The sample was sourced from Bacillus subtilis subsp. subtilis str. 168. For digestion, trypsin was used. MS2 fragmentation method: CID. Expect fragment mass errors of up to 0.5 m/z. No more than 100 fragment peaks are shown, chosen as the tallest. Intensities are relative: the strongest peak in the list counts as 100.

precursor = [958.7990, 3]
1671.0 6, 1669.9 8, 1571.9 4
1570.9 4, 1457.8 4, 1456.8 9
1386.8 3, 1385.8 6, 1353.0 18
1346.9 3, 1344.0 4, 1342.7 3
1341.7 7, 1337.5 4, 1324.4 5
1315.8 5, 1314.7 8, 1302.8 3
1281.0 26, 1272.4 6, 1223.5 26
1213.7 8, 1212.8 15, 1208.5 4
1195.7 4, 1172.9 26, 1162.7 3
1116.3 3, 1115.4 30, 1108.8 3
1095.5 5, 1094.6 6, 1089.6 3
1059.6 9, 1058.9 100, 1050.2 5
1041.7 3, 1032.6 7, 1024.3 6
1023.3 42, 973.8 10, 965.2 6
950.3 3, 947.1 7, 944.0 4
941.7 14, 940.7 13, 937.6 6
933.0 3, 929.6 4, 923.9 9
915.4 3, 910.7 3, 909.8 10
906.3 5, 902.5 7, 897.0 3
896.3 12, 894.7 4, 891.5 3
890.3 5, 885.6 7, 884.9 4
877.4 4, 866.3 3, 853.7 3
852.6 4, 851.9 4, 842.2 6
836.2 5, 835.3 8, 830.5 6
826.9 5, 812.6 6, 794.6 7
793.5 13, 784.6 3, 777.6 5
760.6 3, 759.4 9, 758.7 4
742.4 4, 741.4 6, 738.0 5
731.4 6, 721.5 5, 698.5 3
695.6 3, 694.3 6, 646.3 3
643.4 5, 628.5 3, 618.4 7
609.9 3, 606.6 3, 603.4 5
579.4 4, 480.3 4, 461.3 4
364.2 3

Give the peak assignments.
643.4 y5 | 851.9 y14²⁺ | 909.8 y15²⁺ +D | 973.8 y16²⁺ +Q | 1023.3 y17²⁺ +V | 1115.4 y19²⁺ +IA | 1223.5 y21²⁺ +TD | 1281.0 y22²⁺ +D | 1353.0 y24²⁺ +GS | 646.3 b7 | 759.4 b8 +I | 929.6 b10 +AV | 940.7 y8-H2O | 941.7 y8-NH3 | 1456.8 y12-H2O | 896.3 y24-H2O³⁺ | 1058.9 y18²⁺ or b20²⁺ | 1172.9 y20²⁺ or b22²⁺ | 760.6 b8 13C

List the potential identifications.
GLGSDTDIAVQDDIEEEESLDIVRQK
Chance of being right: 99%
Other candidates: none

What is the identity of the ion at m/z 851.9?
The ion observed at m/z 851.9 is y14²⁺. It represents the last 14 residues (DIEEEESLDIVRQK), charge 2+.